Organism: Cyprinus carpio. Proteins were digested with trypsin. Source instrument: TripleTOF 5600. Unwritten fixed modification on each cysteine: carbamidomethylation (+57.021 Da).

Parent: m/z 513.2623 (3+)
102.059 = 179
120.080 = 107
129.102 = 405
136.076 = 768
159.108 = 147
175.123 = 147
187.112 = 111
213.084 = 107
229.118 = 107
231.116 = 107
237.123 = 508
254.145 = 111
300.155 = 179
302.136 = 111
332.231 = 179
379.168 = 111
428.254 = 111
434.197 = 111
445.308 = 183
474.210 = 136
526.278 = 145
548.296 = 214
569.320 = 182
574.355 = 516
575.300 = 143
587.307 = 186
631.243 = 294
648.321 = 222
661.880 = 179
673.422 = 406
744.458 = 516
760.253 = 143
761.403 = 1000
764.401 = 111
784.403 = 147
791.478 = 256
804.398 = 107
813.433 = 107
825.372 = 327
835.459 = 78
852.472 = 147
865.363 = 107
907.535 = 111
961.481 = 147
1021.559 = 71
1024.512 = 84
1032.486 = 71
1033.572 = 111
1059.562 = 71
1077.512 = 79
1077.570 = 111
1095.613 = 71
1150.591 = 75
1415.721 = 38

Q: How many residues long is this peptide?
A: Residue count: 13.

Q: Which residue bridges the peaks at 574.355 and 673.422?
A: The gap comes to 99.067. The residue that fits is valine (V), residue mass 99.068.

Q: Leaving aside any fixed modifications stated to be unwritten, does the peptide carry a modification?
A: Negative.

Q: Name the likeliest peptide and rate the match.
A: LENCNYAVELGKK - 0.99

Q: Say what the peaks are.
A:
332.231: y3
445.308: y4
574.355: y5
673.422: y6
744.458: y7
907.535: y8
1021.559: y9
648.321: y11²⁺
631.243: b5
865.363: b7
129.102: y1-H2O
300.155: int. AVE
136.076: Y immonium

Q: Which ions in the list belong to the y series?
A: y3, y4, y5, y6, y7, y8, y9 and y11.